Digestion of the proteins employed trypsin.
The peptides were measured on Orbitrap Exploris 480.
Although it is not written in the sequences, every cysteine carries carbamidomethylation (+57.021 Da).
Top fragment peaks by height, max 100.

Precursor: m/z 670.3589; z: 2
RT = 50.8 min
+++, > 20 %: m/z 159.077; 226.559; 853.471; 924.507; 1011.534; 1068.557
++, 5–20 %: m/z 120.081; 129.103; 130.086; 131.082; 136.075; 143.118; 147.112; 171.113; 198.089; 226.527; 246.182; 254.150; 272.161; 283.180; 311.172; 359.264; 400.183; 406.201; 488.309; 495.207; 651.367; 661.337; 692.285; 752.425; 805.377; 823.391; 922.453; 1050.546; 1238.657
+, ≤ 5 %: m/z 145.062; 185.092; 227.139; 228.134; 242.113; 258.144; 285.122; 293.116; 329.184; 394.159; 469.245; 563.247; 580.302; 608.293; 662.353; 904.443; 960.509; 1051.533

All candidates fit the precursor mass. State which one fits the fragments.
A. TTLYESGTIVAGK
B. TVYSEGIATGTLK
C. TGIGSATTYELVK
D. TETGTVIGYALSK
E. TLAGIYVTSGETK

C. How many b and y ions match? 3 for A, 3 for B, 14 for C, 3 for D and 2 for E.

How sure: 99%
Assignments: y1-H2O = 129.103 | y1-NH3 = 130.086 | a2 = 131.082 | imm. Y = 136.075 | int(GI-CO) = 143.118 | int(GS) = 145.062 | y1 = 147.112 | b2 = 159.077 | int(GI) = 171.113 | int(GIG) = 228.134 | y2 = 246.182 | b3-H2O = 254.150 | int(IGS) = 258.144 | b3 = 272.161 | int(YE) = 293.116 | b4-H2O = 311.172 | b4 = 329.184 | y3 = 359.264 | int(TYE) = 394.159 | int(YEL) = 406.201 | b6-H2O = 469.245 | y4 = 488.309 | int(TTYE) = 495.207 | y5 = 651.367 | y6 = 752.425 | y7 = 853.471 | y8 = 924.507 | y9 = 1011.534 | y10-H2O = 1050.546 | y10-NH3 = 1051.533 | y10 = 1068.557 | y12 = 1238.657